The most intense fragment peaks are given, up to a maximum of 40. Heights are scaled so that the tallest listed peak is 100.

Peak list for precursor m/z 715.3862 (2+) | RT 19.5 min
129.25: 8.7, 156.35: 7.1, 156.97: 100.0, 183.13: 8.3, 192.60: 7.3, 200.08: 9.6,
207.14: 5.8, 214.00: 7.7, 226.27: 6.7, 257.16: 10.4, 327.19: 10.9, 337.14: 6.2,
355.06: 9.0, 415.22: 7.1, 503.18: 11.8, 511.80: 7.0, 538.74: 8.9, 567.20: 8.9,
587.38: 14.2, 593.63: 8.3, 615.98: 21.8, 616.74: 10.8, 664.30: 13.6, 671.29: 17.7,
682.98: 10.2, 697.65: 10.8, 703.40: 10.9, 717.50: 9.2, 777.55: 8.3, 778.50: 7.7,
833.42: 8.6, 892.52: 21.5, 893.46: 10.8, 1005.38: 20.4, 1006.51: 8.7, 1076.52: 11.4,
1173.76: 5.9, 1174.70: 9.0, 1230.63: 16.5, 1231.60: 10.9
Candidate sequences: {"AQGPAIDLSSSKQK": 0.99}
Mods: none
Chemical formula: C60H104N18O22
Monoisotopic mass: 1428.7573 Da
Matched intensity: 43%
Backbone bonds with an ion: 7 of 13
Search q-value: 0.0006
From protein: Formin-like protein 2 (Fmnl2, A2APV2)
Precursor neutral mass: 1428.758 Da
Assignments: {"664.30": "y6", "777.55": "y7", "892.52": "y8", "1005.38": "y9", "503.18": "y9^2+", "1076.52": "y10", "538.74": "y10^2+", "1173.76": "y11", "587.38": "y11^2+", "1230.63": "y12", "615.98": "y12^2+", "200.08": "b2", "183.13": "b2-NH3", "337.14": "b4-NH3", "257.16": "b3 or y2-H2O", "893.46": "y8 iso1", "1006.51": "y9 iso1", "1231.60": "y12 iso1"}

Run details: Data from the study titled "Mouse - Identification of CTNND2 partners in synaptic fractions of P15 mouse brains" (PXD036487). The specimen is from Mus musculus. Digestion protease: trypsin. Spectra were acquired by HCD fragmentation; the instrument was Orbitrap Fusion. Low-resolution MS/MS; allow 0.5 m/z on fragment masses.